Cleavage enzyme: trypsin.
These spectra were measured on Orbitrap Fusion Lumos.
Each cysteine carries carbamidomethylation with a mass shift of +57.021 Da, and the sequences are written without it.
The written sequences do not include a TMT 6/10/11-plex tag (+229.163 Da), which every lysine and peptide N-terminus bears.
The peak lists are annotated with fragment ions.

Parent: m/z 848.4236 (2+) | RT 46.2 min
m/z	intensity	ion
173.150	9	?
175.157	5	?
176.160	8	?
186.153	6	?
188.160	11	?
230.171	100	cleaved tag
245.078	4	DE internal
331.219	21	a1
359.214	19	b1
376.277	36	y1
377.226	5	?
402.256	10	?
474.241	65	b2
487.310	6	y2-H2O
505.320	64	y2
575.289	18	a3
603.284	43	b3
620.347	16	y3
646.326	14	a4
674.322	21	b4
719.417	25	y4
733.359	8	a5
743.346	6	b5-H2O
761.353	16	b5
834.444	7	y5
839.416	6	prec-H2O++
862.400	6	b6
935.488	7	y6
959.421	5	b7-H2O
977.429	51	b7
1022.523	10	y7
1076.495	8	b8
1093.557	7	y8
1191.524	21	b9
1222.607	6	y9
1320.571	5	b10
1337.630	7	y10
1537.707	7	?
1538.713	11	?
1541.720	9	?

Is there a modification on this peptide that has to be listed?
Negative.

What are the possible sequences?
EDEASTDVDEK (99%)

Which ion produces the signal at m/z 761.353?
At m/z 761.353 the ion is b5, which denotes the first 5 residues (EDEAS), charge 1+.

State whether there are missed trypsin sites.
The peptide contains none.

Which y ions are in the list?
y1, y2, y3, y4, y5, y6, y7, y8, y9 and y10.

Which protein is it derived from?
Monocarboxylate transporter 1 (Slc16a1, P53986), residues 457 to 467.